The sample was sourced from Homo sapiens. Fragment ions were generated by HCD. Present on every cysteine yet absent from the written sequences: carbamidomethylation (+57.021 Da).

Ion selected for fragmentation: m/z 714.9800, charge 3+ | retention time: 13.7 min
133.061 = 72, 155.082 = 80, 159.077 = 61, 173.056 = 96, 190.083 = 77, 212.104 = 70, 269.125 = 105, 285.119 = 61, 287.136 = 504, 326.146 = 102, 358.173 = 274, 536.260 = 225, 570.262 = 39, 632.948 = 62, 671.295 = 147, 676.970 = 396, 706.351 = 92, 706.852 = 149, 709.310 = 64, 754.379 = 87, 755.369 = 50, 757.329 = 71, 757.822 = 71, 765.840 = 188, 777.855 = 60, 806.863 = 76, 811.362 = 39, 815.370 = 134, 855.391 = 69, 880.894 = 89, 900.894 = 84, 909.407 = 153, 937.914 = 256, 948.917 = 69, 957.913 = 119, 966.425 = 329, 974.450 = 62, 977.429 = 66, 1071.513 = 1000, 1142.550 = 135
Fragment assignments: y1 at 133.061, y2 at 190.083, y17++ at 765.840, y18++ at 815.370, y19++ at 880.894, y20++ at 909.407, y21++ at 937.914, y22++ at 966.425, y23+++ at 676.970, b3 at 212.104, b4 at 269.125, b5 at 326.146, b18++ at 777.855, b23++ at 977.429, y2-NH3 at 173.056, y14-H2O++ at 671.295, y17-NH3++ at 757.329, y18-NH3++ at 806.863, y20-NH3++ at 900.894, y22-NH3++ at 957.913, p-NH3+++ at 709.310, internal-GP at 155.082
Peptide: GGPGGGMVGGGGHRPHEGPGGGMGN (0.90)
Modified residues: none; Chemical formula: C85H131N33O29S2; Calculated monoisotopic mass: 2141.9232 Da; Precursor mass error: -2.3 ppm; Intensity explained: 48%; Source protein: Serine/threonine-protein phosphatase 1 regulatory subunit 10 (PPP1R10, Q96QC0); Organism: Homo sapiens; Precursor neutral mass: 2141.918 Da